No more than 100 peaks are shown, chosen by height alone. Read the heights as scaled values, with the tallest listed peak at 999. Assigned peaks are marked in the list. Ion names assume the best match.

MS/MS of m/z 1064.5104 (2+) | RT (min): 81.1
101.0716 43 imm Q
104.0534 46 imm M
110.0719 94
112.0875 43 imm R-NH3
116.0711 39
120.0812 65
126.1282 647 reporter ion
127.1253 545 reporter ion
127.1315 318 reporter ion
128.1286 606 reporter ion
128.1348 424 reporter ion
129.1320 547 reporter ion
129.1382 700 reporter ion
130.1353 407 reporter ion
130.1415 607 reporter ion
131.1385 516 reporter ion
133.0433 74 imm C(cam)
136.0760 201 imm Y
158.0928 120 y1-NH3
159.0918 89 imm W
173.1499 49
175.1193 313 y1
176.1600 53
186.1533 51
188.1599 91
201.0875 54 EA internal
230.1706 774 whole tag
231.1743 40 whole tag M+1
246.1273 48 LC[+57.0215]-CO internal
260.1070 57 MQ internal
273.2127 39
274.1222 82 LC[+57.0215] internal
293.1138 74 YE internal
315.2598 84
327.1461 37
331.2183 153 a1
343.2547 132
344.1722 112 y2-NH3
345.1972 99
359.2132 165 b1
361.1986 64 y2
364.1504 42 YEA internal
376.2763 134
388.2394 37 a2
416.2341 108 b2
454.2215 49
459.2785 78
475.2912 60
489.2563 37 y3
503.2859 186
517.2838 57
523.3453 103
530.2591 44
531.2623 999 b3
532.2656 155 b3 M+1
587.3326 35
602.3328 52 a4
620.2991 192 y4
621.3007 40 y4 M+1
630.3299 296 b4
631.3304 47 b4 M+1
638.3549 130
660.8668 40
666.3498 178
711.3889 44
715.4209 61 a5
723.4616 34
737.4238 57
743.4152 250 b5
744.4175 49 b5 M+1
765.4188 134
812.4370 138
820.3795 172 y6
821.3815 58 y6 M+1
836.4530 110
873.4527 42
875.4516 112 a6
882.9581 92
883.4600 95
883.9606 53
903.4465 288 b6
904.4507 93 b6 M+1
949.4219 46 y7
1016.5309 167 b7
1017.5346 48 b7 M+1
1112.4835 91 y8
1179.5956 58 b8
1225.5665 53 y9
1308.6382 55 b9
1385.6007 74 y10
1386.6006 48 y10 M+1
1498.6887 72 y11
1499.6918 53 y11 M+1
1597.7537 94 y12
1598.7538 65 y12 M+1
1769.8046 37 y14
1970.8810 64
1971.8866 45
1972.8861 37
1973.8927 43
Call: [+229.1629]-EGDVLC[+57.0215]IYEAEMQWR
Probability correct: 99%
Elemental formula: C90[13C]4H143N22[15N]O29S2 | Share of listed intensity explained: 80% | Bonds covered: 13 of 14 | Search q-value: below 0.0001 | Source protein: NADH dehydrogenase [ubiquinone] 1 beta subcomplex subunit 10 (Ndufb10, Q9DCS9) | Residues the ladder does not order: A10-E11

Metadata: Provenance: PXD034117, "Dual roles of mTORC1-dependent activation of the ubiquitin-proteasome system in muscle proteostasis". The origin of the sample is Mus musculus. Recorded for this sample: material: skeletal muscle. The protease here was trypsin. Measured on Q Exactive HF.